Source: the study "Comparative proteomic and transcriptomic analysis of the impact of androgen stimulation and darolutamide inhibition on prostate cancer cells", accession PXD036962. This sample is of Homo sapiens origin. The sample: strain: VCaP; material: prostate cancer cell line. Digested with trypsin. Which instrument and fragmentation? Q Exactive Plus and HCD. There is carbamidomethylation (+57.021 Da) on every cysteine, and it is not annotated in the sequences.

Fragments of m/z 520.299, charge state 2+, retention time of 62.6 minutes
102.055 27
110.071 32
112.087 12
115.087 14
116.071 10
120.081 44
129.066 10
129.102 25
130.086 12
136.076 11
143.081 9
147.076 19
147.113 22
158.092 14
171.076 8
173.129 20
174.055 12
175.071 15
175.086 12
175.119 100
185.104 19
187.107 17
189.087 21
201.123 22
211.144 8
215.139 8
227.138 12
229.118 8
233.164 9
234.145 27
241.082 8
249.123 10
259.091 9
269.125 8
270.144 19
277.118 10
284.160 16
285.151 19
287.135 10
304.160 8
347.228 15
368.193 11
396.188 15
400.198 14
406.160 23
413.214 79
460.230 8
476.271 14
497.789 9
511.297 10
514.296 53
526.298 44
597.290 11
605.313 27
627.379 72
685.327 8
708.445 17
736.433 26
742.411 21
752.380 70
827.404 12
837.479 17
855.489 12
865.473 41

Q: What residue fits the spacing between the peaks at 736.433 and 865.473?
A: The gap amounts to 129.040; the matching residue is glutamate (E) at residue mass 129.043.

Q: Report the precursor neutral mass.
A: A neutral mass of 1038.583 Da follows from (m/z − 1.00728) × 2.

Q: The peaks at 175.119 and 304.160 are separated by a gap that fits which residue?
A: For a gap of 129.041, the match is glutamate (E), with residue mass 129.043.

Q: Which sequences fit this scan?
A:
  [+27.9949]-RLDLPIER (prob. 0.85)

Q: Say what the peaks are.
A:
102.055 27 immonium E
110.071 32 ?
112.087 12 immonium R-NH3
115.087 14 ?
116.071 10 ?
120.081 44 ?
129.066 10 ?
129.102 25 ?
130.086 12 ?
136.076 11 ?
143.081 9 ?
147.076 19 ?
147.113 22 ?
158.092 14 y(1)-NH3
171.076 8 ?
173.129 20 ?
174.055 12 ?
175.071 15 ?
175.086 12 ?
175.119 100 y(1)
185.104 19 b(1)
187.107 17 ?
189.087 21 ?
201.123 22 int(LD-CO)
211.144 8 int(LP)
215.139 8 ?
227.138 12 ?
229.118 8 int(LD)
233.164 9 ?
234.145 27 ?
241.082 8 ?
249.123 10 ?
259.091 9 ?
269.125 8 ?
270.144 19 ?
277.118 10 ?
284.160 16 ?
285.151 19 ?
287.135 10 y(2)-NH3
304.160 8 y(2)
347.228 15 ?
368.193 11 ?
396.188 15 b(3)-NH3
400.198 14 ?
406.160 23 ?
413.214 79 b(3)
460.230 8 ?
476.271 14 ?
497.789 9 ?
511.297 10 precursor-H2O++
514.296 53 y(4)
526.298 44 b(4)
597.290 11 ?
605.313 27 ?
627.379 72 y(5)
685.327 8 ?
708.445 17 ?
736.433 26 b(6)
742.411 21 y(6)
752.380 70 ?
827.404 12 ?
837.479 17 y(7)-H2O
855.489 12 y(7)
865.473 41 b(7)